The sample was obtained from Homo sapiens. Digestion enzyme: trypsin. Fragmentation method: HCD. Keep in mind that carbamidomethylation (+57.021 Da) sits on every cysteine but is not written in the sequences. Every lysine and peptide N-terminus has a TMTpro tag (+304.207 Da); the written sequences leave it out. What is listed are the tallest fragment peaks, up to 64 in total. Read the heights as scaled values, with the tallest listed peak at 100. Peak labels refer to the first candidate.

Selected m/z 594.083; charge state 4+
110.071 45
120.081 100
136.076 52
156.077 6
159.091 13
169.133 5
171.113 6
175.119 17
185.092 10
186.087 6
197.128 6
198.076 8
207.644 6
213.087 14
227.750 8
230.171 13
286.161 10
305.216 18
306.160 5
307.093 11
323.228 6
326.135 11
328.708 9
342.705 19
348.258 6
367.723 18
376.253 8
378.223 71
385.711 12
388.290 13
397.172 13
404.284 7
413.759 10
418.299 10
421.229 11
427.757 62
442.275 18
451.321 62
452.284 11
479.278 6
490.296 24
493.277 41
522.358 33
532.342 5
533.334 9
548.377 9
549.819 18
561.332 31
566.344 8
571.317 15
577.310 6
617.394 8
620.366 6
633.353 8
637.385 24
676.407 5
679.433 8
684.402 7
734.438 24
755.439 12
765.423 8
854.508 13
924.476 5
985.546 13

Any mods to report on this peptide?
Modifications to report: none.

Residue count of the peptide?
Length: 17 residues.

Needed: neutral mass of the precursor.
2372.303 Da, found by subtracting 1.00728 from the m/z and multiplying the difference by 4.

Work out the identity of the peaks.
{"451.321": "y1", "522.358": "y2", "637.385": "y3", "734.438": "y4", "367.723": "y4++", "442.275": "b1", "571.317": "b2", "286.161": "b2++", "684.402": "b3", "342.705": "b3++", "755.439": "b4", "378.223": "b4++", "854.508": "b5", "427.757": "b5++", "985.546": "b6", "493.277": "b6++", "549.819": "b7++", "171.113": "int. AV", "185.092": "int. PD-CO", "186.087": "int. AN", "213.087": "int. PD", "110.071": "immonium H", "305.216": "cleaved tag"}

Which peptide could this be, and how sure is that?
HEIAVMLLEGGANPDAK - 99%